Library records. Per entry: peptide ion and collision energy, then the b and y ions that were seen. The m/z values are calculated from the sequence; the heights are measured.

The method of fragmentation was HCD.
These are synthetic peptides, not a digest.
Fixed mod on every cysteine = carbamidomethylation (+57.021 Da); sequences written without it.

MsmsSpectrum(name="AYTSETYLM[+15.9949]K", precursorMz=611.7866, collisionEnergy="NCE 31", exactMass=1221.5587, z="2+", mz=np.array([147.113, 235.108, 294.148, 336.155, 407.232, 423.187, 444.213, 494.736, 570.296, 576.268, 671.343, 800.386, 887.418, 988.466]), abundance=np.array([0.63, 0.84, 1.00, 0.27, 0.44, 0.05, 0.14, 0.01, 0.62, 0.03, 0.22, 0.21, 0.08, 0.26]), ion=["y1", "b2", "y2", "b3", "y3", "b4", "y7++", "y8++", "y4", "y9++", "y5", "y6", "y7", "y8"])

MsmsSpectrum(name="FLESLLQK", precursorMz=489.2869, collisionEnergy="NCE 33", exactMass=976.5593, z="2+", mz=np.array([147.113, 261.160, 275.171, 388.255, 477.234, 588.372, 717.414, 830.498]), abundance=np.array([0.67, 0.48, 0.36, 0.24, 0.40, 0.22, 1.00, 0.23]), ion=["y1", "b2", "y2", "y3", "b4", "y5", "y6", "y7"])

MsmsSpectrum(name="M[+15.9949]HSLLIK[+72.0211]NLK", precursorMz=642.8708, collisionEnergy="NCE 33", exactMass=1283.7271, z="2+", mz=np.array([147.113, 260.197, 285.102, 372.134, 374.240, 456.255, 485.218, 569.353, 574.356, 598.302, 687.440, 711.386, 800.524, 911.502, 913.608, 1000.640, 1137.699]), abundance=np.array([0.58, 0.56, 1.00, 0.24, 0.52, 0.04, 0.15, 0.24, 0.56, 0.27, 0.38, 0.26, 0.43, 0.10, 0.50, 0.92, 0.09]), ion=["y1", "y2", "b2", "b3", "y3", "b7++", "b4", "y9++", "y4", "b5", "y5", "b6", "y6", "b7", "y7", "y8", "y9"])

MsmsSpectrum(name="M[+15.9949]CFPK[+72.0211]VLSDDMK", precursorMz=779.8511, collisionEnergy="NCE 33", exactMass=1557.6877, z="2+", mz=np.array([147.113, 278.153, 393.180, 508.207, 595.239, 708.323, 807.392, 1007.508, 1104.561, 1251.629]), abundance=np.array([1.00, 0.19, 0.08, 0.07, 0.34, 0.33, 0.10, 0.06, 0.51, 0.07]), ion=["y1", "y2", "y3", "y4", "y5", "y6", "y7", "y8", "y9", "y10"])